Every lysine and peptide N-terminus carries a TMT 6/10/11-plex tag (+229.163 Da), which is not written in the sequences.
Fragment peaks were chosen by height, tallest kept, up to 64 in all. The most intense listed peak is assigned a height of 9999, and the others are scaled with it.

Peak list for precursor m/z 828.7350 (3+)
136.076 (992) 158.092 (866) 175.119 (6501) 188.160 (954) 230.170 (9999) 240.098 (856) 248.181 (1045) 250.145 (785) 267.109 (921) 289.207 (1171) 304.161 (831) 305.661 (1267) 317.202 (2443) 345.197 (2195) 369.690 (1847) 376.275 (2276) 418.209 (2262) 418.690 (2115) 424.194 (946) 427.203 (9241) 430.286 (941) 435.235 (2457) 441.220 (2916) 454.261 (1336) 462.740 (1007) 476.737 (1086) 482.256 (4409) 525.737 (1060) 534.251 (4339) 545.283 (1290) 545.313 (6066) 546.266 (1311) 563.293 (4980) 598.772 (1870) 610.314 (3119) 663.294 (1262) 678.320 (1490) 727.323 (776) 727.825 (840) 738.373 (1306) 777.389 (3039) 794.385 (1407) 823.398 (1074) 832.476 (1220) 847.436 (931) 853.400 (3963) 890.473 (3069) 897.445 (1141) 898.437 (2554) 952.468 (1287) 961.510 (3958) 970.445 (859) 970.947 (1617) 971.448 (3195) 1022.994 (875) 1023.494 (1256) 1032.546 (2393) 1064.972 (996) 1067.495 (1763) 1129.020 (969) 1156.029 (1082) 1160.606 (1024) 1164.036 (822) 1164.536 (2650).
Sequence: DHQQDVDEEQAAIVNQPYR, 99%
Formula: C102[13C]4H163N30[15N]O38
Calculated monoisotopic mass: 2483.1880 Da
Error: -1.9 ppm
Explained intensity: 57%
Bond coverage: 13 of 18
Stretches of unproven order: A11-N15, P17-Y18
Peak labels:
* 230.170 = intact tag
* 427.203 = b5++
* 175.119 = y1
* 563.293 = y4
* 482.256 = b2
* 534.251 = b7++
* 853.400 = b5
* 610.314 = b3
* 435.235 = y3
* 317.202 = a1
* 418.209 = y3-NH3
* 345.197 = b1
* 418.690 = b5-NH3++
* 598.772 = b8++
* 369.690 = b4++
* 1067.495 = b7
* 454.261 = a2
* 546.266 = y4-NH3
* 738.373 = b4
* 545.283 = y4-H2O
* 952.468 = b6
* 305.661 = b3++
* 663.294 = b9++
* 476.737 = b6++
* 525.737 = b7-NH3++
* 136.076 = Y immonium
* 158.092 = y1-NH3
* 727.825 = b10++ 13C
* 727.323 = b10++

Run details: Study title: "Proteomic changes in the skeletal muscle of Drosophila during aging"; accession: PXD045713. Organism(s): Drosophila melanogaster. Conditions of this sample: run type: fraction series; strain: w1118; material: thorax (skeletal muscle), male; mixed conditions: age 1 week and 8 weeks; fraction: 14. The peptides result from digestion with trypsin. Setup: Orbitrap Fusion, HCD.